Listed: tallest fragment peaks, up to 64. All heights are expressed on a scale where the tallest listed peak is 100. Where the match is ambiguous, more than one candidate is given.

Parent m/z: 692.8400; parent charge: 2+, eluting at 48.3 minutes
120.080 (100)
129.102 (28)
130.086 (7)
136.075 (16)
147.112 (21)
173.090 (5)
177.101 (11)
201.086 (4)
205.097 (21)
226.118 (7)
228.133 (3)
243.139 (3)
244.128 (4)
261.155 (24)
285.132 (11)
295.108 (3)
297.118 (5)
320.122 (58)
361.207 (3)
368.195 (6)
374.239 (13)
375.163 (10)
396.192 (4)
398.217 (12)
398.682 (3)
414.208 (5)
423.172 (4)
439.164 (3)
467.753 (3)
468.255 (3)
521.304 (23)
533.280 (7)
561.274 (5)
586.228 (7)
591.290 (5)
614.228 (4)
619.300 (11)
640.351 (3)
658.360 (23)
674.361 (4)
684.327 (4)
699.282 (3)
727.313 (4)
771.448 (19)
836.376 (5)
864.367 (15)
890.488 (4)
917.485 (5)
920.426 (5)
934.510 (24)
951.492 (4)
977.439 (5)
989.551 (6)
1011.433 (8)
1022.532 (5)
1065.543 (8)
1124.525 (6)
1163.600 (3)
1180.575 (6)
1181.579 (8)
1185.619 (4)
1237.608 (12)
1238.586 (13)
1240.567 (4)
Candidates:
#1 FGDMYLHFLNK (99%)
PTMs: none; Theoretical neutral mass: 1383.6645 Da; Share of listed intensity explained: 80%; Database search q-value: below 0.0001; Protein: T-complex protein 1 subunit theta (cct-8, Q9N358); Position in protein: 297-307; Precursor neutral mass: 1383.665 Da; Stretches of unproven order: none
Marked peaks: 120.080 [immonium F]; 320.122 [b3]; 129.102 [y1-H2O]; 934.510 [y7]; 261.155 [y2]; 658.360 [y5]; 521.304 [y4]; 205.097 [b2]; 147.112 [y1]; 771.448 [y6]; 136.075 [immonium Y]; 864.367 [b7]; 374.239 [y3]; 398.217 [internal LHF]; 1237.608 [y10]; 619.300 [y10++]; 285.132 [internal HF]; 177.101 [a2]; 1011.433 [b8]; 1181.579 [y9 isotope]; 1065.543 [y8]; 130.086 [y1-NH3]; 586.228 [a5]; 533.280 [y8++]; 1180.575 [y9]; 1124.525 [b9]; 917.485 [y7-NH3]; 836.376 [a7]; 614.228 [b5]; 244.128 [y2-NH3]; 684.327 [precursor-NH3++]; 727.313 [b6]; 468.255 [y7++ isotope]; 228.133 [internal LN]; 295.108 [internal MY]; 467.753 [y7++]

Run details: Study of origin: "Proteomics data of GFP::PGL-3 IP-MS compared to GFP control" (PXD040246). The sample originates from Caenorhabditis elegans. Experimental condition: material: embryos; treatment: heat stress (26 °C); extract: GFP-Trap immunoprecipitation. Proteins were subjected to digestion with trypsin. Mass spectrometer: Orbitrap Exploris 480. Fragmentation method: HCD.